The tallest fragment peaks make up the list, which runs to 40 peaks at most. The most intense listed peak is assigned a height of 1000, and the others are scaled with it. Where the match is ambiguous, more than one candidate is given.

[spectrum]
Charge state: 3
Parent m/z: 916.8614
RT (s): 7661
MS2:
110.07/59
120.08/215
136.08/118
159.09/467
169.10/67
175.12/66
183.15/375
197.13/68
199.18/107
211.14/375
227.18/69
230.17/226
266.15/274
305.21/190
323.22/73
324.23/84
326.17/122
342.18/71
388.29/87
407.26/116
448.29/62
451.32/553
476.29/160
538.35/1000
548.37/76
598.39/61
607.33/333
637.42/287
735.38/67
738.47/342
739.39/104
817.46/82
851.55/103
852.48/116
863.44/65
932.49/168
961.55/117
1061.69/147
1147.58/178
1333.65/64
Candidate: LLQPPAPIMPLDTNWPLLTVSK[TMTpro]
Certainty: 0.90
Calculated monoisotopic mass: 2747.5620 Da
Precursor error: +0.1 ppm
Share of listed intensity explained: 72%
Backbone bonds with an ion: 8 of 21
From protein: Coatomer subunit alpha (Copa, Q8CIE6)
Position in protein: 794-815
Neutral mass: 2747.562 Da
Residues the ladder does not order: Q3-M9, P10-W15, P16-L17
Ion assignments: 538.35 = y(2), 451.32 = y(1), 159.09 = imm. W, 211.14 = int PI, 183.15 = int PI-CO, 738.47 = y(4), 607.33 = int PPAPIM, 637.42 = y(3), 266.15 = int PPA, 305.21 = intact tag, 476.29 = int PPAPI, 1061.69 = y(7), 326.17 = int PLD, 961.55 = b(9), 199.18 = a(2), 851.55 = y(5), 324.23 = int PLL, 342.18 = int PIM, 227.18 = b(2), 169.10 = int PA

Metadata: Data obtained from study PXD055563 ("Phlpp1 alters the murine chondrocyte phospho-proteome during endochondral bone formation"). Species of origin: Mus musculus. The study asks whether the phosphatases Phlpp1 and Phlpp2 regulate endochondral ossification and how their loss changes chondrocyte signaling. Chondrocytes from wild type, Phlpp1-/-, Phlpp2-/- and Phlpp1/2 double knockout mice were profiled by TMTpro-multiplexed total and phospho-proteomics, alongside transcriptomics. Cell lysis in SDS/TEAB, S-trap trypsin digestion, TMTpro labelling, basic pH fractionation into 12 concatenated fractions; part analysed as total proteome, rest Fe-NTA phosphopeptide enriched; nanoLC C18 120 min gradient, Orbitrap Eclipse DDA. Sample conditions: material: chondrocytes; extract: total protein (unenriched); fraction: 08. Proteolysis was carried out with trypsin.